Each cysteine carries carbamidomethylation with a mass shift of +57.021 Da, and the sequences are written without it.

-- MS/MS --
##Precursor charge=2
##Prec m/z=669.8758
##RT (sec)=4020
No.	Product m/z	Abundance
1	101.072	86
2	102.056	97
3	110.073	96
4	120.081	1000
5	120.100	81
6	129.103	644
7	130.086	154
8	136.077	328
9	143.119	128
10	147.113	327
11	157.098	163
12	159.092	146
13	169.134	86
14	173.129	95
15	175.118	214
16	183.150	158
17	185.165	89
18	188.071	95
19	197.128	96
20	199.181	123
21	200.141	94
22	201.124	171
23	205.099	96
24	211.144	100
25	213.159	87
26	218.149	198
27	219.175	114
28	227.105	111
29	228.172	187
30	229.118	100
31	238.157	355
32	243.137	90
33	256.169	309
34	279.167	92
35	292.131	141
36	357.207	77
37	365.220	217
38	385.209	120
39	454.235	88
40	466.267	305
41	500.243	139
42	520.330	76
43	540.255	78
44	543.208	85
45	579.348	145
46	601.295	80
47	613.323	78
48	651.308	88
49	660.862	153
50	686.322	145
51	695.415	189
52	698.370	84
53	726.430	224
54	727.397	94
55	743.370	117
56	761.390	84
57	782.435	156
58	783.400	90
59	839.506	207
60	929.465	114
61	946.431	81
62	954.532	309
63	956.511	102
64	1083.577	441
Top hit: [+27.9949]-KVEDLFLTFAK [probable]
Molecular formula: C64H99N13O18
Error: +10.4 ppm
Intensity explained: 60%
Backbone bonds with an ion: 10 of 10
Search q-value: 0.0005
Organism: Homo sapiens
Peak annotations: imm(E) 102.056 | imm(F) 120.081 | a1 129.103 | y1-NH3 130.086 | y1 147.113 | b1 157.098 | y2-H2O 200.141 | y2-NH3 201.124 | y2 218.149 | a2 228.172 | int. VE 229.118 | b2-H2O 238.157 | b2 256.169 | y3 365.220 | b3 385.209 | y4 466.267 | b4 500.243 | y5 579.348 | b5 613.323 | parent-H2O++ 660.862 | y6 726.430 | b6-NH3 743.370 | y7 839.506 | y8 954.532 | b8-H2O 956.511 | y9 1083.577

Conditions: The sample comes from Homo sapiens. Pediatric focal segmental glomerulosclerosis patients were compared by steroid response to find proteins and pathways linked to steroid resistance. Formalin-fixed paraffin-embedded renal biopsies from steroid-sensitive and steroid-resistant patients were profiled by label-free LC-MS/MS proteomics. Conditions of this sample: material: kidney biopsy, formalin-fixed paraffin-embedded; clinical group: focal segmental glomerulosclerosis (children). The protease here was trypsin. Tandem mass spectra were obtained on Q Exactive HF by means of HCD fragmentation.